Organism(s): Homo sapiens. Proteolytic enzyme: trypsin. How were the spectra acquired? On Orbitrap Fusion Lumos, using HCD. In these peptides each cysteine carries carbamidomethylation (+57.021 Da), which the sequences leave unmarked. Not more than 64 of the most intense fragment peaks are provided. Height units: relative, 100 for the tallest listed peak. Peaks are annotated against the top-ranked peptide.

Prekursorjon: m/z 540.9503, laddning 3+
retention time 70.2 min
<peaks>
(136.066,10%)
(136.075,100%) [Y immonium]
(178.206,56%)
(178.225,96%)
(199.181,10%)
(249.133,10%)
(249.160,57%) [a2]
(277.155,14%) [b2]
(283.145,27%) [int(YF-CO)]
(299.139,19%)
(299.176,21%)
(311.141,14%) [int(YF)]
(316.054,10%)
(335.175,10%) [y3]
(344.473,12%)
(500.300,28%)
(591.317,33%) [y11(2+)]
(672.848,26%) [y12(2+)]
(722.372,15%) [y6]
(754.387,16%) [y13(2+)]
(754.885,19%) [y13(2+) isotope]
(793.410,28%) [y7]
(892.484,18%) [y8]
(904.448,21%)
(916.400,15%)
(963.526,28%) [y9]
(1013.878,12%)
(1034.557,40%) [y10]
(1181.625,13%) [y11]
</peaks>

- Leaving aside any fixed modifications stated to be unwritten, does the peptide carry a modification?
  No, none to report.

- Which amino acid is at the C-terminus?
  It is lysine (K).

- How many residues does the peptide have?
  A total of 14 residues.

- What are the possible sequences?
  IYYFAAVAHLHMGK, 99%

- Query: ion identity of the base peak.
  m/z 136.075 is Y immonium: the immonium ion of tyrosine.